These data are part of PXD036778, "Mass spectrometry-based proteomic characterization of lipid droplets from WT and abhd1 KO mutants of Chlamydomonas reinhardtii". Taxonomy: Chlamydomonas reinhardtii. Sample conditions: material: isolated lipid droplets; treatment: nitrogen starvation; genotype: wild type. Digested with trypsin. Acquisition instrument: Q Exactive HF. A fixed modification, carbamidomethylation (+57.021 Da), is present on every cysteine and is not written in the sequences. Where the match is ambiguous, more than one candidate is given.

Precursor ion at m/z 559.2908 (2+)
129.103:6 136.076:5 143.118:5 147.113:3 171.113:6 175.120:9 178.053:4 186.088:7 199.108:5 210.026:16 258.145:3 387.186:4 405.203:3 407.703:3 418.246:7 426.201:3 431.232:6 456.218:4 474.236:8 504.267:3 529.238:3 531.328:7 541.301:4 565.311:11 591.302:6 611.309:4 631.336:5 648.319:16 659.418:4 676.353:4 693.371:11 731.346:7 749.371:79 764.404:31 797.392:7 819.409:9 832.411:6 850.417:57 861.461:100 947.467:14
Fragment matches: {"147.11": "y1", "405.20": "y3", "504.27": "y4", "591.30": "y5", "648.32": "y6", "749.37": "y7", "850.42": "y8", "947.47": "y9", "474.24": "y9²⁺", "171.11": "b2", "129.10": "y1-H2O", "258.15": "y2-H2O", "387.19": "y3-H2O", "832.41": "y8-H2O", "143.12": "a2", "199.11": "internal PT"}
Putative peptide: GLPTTGSVEEK (99%)
Modifications: none
Theoretical neutral mass: 1116.5663 Da
Precursor error: +0.7 ppm
Intensity explained: 45%
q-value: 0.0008
Species: Chlamydomonas reinhardtii
Measured neutral mass: 1116.567 Da
Termini: one end was not made by the enzyme